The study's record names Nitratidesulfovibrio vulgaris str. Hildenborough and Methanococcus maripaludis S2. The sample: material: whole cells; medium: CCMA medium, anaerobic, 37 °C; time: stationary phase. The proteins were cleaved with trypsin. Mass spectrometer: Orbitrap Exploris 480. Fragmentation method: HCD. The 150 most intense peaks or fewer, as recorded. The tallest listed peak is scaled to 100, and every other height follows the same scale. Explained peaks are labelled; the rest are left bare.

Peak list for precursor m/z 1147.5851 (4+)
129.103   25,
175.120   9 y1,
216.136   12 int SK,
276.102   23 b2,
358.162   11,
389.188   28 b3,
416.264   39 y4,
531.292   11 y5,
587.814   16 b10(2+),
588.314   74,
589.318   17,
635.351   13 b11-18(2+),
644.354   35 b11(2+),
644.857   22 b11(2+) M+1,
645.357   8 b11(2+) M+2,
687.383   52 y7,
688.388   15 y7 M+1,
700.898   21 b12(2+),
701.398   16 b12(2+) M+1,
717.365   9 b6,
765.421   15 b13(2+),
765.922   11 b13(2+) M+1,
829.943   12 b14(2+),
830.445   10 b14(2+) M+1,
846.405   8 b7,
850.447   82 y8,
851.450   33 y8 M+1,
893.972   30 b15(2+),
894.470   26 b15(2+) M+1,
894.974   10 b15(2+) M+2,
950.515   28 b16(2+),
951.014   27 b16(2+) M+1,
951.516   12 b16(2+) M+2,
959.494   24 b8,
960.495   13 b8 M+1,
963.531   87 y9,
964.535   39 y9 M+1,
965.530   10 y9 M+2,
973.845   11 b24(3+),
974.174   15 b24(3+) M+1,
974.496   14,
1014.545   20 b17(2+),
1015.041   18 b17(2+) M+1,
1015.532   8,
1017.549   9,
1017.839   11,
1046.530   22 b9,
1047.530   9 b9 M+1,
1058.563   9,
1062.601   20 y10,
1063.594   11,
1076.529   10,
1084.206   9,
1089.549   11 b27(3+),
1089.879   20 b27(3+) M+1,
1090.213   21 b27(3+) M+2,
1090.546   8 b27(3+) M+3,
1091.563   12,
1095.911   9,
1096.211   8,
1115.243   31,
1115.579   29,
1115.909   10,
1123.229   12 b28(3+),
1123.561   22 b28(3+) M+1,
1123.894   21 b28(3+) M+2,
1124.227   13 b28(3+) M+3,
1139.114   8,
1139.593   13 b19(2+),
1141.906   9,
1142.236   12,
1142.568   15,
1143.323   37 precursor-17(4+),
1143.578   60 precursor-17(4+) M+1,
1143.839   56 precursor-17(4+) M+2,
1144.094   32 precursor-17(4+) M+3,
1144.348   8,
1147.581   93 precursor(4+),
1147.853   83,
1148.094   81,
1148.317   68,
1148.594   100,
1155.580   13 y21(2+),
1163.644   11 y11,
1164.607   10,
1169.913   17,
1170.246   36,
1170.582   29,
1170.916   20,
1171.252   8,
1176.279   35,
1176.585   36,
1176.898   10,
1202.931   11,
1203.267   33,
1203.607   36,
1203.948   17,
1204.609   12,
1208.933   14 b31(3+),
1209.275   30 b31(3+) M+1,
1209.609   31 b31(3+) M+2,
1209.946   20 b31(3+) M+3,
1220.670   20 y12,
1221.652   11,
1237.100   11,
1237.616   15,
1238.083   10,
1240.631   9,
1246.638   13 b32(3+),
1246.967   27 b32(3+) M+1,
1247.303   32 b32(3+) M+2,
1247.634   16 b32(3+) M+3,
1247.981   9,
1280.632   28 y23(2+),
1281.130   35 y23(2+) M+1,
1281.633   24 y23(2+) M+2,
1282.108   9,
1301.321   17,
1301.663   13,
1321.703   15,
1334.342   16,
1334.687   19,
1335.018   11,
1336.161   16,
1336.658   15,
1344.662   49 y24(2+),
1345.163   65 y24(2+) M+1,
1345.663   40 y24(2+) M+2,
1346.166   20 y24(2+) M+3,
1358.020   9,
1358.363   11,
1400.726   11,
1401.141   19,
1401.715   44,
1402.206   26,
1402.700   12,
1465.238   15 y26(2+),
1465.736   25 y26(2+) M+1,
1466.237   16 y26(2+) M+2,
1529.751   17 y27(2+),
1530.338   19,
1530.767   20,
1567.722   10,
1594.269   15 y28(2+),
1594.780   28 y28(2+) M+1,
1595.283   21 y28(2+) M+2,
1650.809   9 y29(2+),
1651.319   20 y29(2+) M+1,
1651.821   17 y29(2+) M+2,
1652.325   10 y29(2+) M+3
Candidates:
1. M(ox)QIKAEEISKIIEEQIQSYEQRVEMSETGTVLYVGDGIAR (confident)
Modified residues: oxidation on M1; Monoisotopic mass: 4586.2884 Da; Mass error: +5.0 ppm; Matched intensity: 60%; From protein: ATP synthase subunit alpha (atpA, Q72E02); Location: 1-40; Taxon: Nitratidesulfovibrio vulgaris; Stretches of unproven order: M1-Q2, K4-E6, S18-Y19, E20-E24, M25-E27, V34-G35, G37-A39